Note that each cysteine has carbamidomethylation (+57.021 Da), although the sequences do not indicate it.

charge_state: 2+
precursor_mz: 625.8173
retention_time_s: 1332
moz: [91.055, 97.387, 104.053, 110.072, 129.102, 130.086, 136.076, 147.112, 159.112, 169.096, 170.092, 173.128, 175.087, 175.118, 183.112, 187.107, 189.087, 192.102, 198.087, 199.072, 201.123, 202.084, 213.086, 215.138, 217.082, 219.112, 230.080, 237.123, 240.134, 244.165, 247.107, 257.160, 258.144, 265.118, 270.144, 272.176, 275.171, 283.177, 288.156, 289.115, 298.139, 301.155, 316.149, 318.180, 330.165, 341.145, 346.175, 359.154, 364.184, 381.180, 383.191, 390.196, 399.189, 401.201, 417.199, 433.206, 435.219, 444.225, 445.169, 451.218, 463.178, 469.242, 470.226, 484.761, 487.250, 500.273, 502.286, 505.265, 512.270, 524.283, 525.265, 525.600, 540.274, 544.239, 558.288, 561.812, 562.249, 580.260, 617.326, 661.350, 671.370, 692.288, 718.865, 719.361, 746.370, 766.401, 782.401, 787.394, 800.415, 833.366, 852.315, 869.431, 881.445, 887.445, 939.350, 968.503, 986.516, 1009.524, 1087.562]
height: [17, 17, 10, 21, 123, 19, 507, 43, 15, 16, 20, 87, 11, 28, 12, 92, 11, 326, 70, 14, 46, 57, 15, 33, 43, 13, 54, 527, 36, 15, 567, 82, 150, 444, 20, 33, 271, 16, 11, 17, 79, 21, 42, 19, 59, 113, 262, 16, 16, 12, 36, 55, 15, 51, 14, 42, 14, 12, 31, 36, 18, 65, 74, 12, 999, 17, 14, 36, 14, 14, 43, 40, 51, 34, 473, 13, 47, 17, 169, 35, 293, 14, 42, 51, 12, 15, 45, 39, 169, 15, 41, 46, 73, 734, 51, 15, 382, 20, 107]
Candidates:
1) YTVSEIAPDQK (0.99)
Modified residues: none; Calculated mass: 1249.6190 Da; Precursor error: +0.8 ppm; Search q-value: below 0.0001; Protein: 60S ribosomal protein L27 (NEZAVI_LOCUS5733, A0A9P0H4Z8); Protein's organism: Nezara viridula
Ions assigned: y1 at 147.112 | y2 at 275.171 | y3 at 390.196 | y4 at 487.250 | y5 at 558.288 | y6 at 671.370 | y7 at 800.415 | y8 at 887.445 | y8(2+) at 444.225 | y9 at 986.516 | y10 at 1087.562 | b2 at 265.118 | b3 at 364.184 | b4 at 451.218 | b5 at 580.260 | y1-H2O at 129.102 | y1-NH3 at 130.086 | y2-H2O at 257.160 | y2-NH3 at 258.144 | y4-H2O at 469.242 | y4-NH3 at 470.226 | y5-H2O at 540.274 | y7-H2O at 782.401 | y8-H2O at 869.431 | y8-H2O(2+) at 435.219 | y9-H2O at 968.503 | b2-H2O at 247.107 | b3-H2O at 346.175 | b4-H2O at 433.206 | b5-H2O at 562.249 | b7-H2O at 746.370 | a2 at 237.123 | VS-CO internal at 159.112 | AP internal at 169.096 | TV-CO internal at 173.128 | TV-H2O internal at 183.112 | VS internal at 187.107 | SE-CO internal at 189.087 | SE-H2O internal at 199.072 | TV internal at 201.123 | PD internal at 213.086 | SE internal at 217.082 | TVS-H2O internal at 270.144 | TVS internal at 288.156 | VSE-H2O internal at 298.139 | VSE internal at 316.149 | SEI internal at 330.165 | PDQ internal at 341.145 | SEIA internal at 401.201 | TVSE internal at 417.199 | Y immonium at 136.076

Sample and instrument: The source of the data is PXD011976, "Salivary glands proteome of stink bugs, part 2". Species sampled: Nezara viridula. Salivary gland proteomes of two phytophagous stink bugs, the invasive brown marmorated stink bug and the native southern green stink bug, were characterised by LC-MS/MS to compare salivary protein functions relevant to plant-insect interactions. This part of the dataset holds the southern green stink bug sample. Proteolysis was carried out with trypsin. The mass spectrometer was Q Exactive Plus.